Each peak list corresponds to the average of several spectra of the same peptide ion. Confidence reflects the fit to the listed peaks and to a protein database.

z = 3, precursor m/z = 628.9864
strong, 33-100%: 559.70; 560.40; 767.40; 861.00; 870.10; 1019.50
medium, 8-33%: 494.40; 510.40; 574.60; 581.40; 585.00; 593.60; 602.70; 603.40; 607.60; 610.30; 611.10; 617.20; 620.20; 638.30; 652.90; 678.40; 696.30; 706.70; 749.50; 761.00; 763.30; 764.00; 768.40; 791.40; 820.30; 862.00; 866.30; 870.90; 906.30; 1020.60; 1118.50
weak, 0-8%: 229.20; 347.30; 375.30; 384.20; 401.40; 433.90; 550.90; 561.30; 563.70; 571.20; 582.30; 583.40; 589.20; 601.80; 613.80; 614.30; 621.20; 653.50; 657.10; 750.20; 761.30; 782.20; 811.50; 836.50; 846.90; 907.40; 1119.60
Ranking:
1. FGITC(+57.02)VLDLVEGSM(+15.99)TVK (high, 99%)
Modifications: carbamidomethylation on C5 and oxidation on M14 | Calculated mass: 1883.9373 Da | Backbone bonds with an ion: 11 of 16 | Stretches of unproven order: F1-V6
Peak annotations: y2-NH3 229.20, y3 347.30, y7++ 384.20, y8++ 433.90, y4 494.40, b9++ 510.40, b10-H2O++ 550.90, b10++ 559.70, y5 581.40, y5 iso1 582.30, y6-H2O 620.20, y6 638.30, b12++ 652.90, b6 678.40, b13++ 696.30, b14-H2O++ 761.00, y7 767.40, y7 iso1 768.40, b7 791.40, b15-H2O++ 811.50, b15++ 820.30, y8 866.30, b16++ 870.10, b8 906.30, b8 iso1 907.40, b9 1019.50, b9 iso1 1020.60, b10 1118.50, b10 iso1 1119.60

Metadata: The biological source of the sample is Schizosaccharomyces pombe. The data were collected using CID fragmentation. Fragments were measured at unit resolution, so match them within 0.5 m/z.